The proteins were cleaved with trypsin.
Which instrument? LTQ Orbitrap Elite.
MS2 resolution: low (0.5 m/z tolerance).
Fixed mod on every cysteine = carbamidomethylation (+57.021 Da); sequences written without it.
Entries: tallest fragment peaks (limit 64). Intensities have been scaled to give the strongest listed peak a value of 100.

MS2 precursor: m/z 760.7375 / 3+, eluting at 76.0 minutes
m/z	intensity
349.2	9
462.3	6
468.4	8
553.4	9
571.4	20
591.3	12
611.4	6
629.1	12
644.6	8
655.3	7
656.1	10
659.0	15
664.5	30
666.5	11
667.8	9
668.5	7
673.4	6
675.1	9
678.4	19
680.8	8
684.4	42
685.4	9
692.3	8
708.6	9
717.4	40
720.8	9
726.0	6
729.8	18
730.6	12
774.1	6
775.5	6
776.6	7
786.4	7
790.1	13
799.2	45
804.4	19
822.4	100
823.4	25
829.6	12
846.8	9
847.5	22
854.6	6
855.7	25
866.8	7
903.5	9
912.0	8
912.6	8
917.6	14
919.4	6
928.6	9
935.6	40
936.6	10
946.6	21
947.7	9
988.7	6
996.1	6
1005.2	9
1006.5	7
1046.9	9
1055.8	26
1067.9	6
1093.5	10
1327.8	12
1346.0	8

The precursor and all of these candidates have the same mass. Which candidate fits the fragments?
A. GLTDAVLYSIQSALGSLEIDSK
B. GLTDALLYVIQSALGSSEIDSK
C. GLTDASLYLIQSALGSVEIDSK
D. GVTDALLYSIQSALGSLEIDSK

GLTDALLYVIQSALGSSEIDSK, choice B. Looking at matched b and y ions, we get 8 for A, 22 for B, 10 for C and 5 for D.

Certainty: 99%
Fragment assignments: {"349.2": "y3", "462.3": "y4", "591.3": "y5", "678.4": "y6", "822.4": "y8", "935.6": "y9", "468.4": "y9^2+", "1006.5": "y10", "1093.5": "y11", "611.4": "y12^2+", "717.4": "y14^2+", "799.2": "y15^2+", "855.7": "y16^2+", "912.0": "y17^2+", "1005.2": "y19^2+", "1055.8": "y20^2+", "571.4": "b6", "684.4": "b7", "847.5": "b8", "946.6": "b9", "673.4": "b13^2+", "729.8": "b14^2+", "1067.9": "b21^2+", "804.4": "y8-H2O", "917.6": "y9-H2O", "659.0": "y13-H2O^2+", "708.6": "y14-H2O^2+", "790.1": "y15-H2O^2+", "996.1": "y19-H2O^2+", "553.4": "b6-H2O", "666.5": "b7-H2O", "928.6": "b9-H2O", "629.1": "b12-H2O^2+", "1327.8": "b13-H2O", "664.5": "b13-H2O^2+", "685.4": "b7 iso1", "823.4": "y8 iso1", "936.6": "y9 iso1"}